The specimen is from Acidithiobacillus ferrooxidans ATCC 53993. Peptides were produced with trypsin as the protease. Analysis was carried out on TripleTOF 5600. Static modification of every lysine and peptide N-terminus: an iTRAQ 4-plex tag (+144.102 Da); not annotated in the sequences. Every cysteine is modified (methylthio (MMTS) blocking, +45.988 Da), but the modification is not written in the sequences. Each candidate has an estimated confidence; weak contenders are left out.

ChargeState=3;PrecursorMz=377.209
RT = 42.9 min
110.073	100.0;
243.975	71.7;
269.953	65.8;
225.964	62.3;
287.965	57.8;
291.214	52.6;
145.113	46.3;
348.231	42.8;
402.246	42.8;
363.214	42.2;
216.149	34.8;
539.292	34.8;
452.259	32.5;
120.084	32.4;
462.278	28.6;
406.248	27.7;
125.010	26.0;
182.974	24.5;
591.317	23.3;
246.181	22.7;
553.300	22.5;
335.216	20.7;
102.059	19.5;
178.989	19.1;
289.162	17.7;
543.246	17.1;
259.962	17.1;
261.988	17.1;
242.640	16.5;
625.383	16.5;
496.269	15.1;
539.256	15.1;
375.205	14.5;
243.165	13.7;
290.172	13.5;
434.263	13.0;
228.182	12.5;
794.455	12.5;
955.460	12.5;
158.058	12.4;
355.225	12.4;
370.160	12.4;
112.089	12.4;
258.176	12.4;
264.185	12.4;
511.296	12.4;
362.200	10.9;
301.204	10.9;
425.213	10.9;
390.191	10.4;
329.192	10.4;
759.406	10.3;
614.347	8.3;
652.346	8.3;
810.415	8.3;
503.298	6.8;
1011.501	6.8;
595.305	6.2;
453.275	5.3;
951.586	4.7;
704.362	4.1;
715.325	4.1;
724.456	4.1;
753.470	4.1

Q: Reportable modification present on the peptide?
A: No modifications to list.

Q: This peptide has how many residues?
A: Residue count: 8.

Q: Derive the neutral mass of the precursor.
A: It comes to 1128.605 Da, via (m/z − 1.00728) × 3.

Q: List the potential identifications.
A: AFVEHLNR
Match confidence: secure, 99%

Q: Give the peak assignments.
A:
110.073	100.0 [imm(H)];
243.975	71.7 [unassigned];
269.953	65.8 [unassigned];
225.964	62.3 [unassigned];
287.965	57.8 [unassigned];
291.214	52.6 [unassigned];
145.113	46.3 [unassigned];
348.231	42.8 [unassigned];
402.246	42.8 [y3];
363.214	42.2 [b2];
216.149	34.8 [b1];
539.292	34.8 [unassigned];
452.259	32.5 [unassigned];
120.084	32.4 [imm(F)];
462.278	28.6 [b3];
406.248	27.7 [unassigned];
125.010	26.0 [unassigned];
182.974	24.5 [unassigned];
591.317	23.3 [b4];
246.181	22.7 [unassigned];
553.300	22.5 [unassigned];
335.216	20.7 [a2];
102.059	19.5 [unassigned];
178.989	19.1 [unassigned];
289.162	17.7 [y2];
543.246	17.1 [unassigned];
259.962	17.1 [unassigned];
261.988	17.1 [unassigned];
242.640	16.5 [unassigned];
625.383	16.5 [unassigned];
496.269	15.1 [unassigned];
539.256	15.1 [unassigned];
375.205	14.5 [y6-H2O++];
243.165	13.7 [unassigned];
290.172	13.5 [unassigned];
434.263	13.0 [unassigned];
228.182	12.5 [unassigned];
794.455	12.5 [unassigned];
955.460	12.5 [unassigned];
158.058	12.4 [unassigned];
355.225	12.4 [unassigned];
370.160	12.4 [unassigned];
112.089	12.4 [unassigned];
258.176	12.4 [unassigned];
264.185	12.4 [unassigned];
511.296	12.4 [unassigned];
362.200	10.9 [unassigned];
301.204	10.9 [unassigned];
425.213	10.9 [unassigned];
390.191	10.4 [unassigned];
329.192	10.4 [unassigned];
759.406	10.3 [unassigned];
614.347	8.3 [unassigned];
652.346	8.3 [unassigned];
810.415	8.3 [unassigned];
503.298	6.8 [unassigned];
1011.501	6.8 [unassigned];
595.305	6.2 [unassigned];
453.275	5.3 [unassigned];
951.586	4.7 [unassigned];
704.362	4.1 [unassigned];
715.325	4.1 [unassigned];
724.456	4.1 [unassigned];
753.470	4.1 [unassigned]

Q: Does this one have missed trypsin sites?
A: Count: 0.

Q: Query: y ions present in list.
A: y2 and y3.

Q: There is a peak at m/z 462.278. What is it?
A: The annotation at m/z 462.278 is b3, which stands for the first 3 residues (AFV), charge 1+.

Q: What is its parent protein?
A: DNA gyrase subunit B (gyrB, A0A2W1KF35), residues 223 to 230 (shared; other genes: 2).